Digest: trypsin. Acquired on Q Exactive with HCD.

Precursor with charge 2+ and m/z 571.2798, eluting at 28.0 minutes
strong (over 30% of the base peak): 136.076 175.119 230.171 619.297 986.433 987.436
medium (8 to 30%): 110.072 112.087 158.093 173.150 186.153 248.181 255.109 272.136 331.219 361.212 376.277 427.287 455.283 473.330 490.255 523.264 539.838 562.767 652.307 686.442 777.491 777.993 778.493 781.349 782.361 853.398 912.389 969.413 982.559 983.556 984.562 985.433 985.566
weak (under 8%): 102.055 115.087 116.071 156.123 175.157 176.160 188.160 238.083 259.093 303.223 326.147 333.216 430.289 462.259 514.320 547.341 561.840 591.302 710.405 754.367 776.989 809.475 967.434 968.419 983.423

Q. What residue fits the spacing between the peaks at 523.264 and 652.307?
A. The match is glutamate (E): gap 129.043, residue mass 129.043.

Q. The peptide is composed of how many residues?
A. Peptide length = 7 residues.

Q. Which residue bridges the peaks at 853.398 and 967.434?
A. Subtraction gives 114.036, which matches the residue mass of asparagine (N) (114.043).

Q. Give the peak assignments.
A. 102.055 = immonium E | 112.087 = immonium R-NH3 | 136.076 = immonium Y | 158.093 = y1-NH3 | 175.119 = y1 | 230.171 = whole tag | 272.136 = y2-NH3 | 333.216 = a1 | 361.212 = b1 | 462.259 = a2 | 490.255 = b2 | 523.264 = y4 | 562.767 = precursor-NH3 2+ | 591.302 = a3 | 619.297 = b3 | 652.307 = y5 | 754.367 = a4 | 781.349 = y6 | 782.361 = b4 | 853.398 = b5 | 967.434 = b6

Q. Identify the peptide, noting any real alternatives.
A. [+229.1629]-MEEYANR
Certainty: 99%